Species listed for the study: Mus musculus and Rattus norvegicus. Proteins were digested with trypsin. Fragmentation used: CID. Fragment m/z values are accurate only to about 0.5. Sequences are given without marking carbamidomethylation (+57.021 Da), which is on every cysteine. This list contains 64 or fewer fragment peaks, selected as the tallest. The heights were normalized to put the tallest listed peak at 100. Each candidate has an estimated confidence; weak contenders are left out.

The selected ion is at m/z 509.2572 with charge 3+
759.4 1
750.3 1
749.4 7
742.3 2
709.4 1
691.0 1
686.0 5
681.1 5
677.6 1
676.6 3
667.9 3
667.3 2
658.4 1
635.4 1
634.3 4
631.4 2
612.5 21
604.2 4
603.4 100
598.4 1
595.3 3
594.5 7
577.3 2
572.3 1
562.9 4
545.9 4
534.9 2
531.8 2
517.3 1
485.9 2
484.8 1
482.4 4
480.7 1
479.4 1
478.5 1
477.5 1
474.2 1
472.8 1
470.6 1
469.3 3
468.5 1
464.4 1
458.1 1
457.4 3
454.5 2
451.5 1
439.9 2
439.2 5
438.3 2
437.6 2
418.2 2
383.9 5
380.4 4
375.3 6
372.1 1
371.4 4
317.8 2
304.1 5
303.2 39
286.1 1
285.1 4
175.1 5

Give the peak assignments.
{"y1 +R": 175.1, "y5": 631.4, "y6^2 +Q": 380.4, "y7^2 +D": 437.6, "y9^2 +LH": 562.9, "y11^2 +HV": 681.1, "b5-18": 634.3, "b6-18": 749.4, "y2 or b2": 303.2, "b10-18^2 or y10-18^2": 603.4, "y10^2 or b10^2": 612.5, "b5-18 iso1": 635.4, "b6-18 iso1": 750.3}

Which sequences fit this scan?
{"(+27.99)-HHVLHDQNVDKR": 0.85, "another sequence or form": 0.15}

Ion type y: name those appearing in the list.
y1, y5, y6, y7, y9 and y11.

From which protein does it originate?
2-oxoglutarate dehydrogenase complex component E1 (Ogdh, Q60597, Mus musculus), residues 687 to 698; the same sequence is also encoded elsewhere (other genes: 2).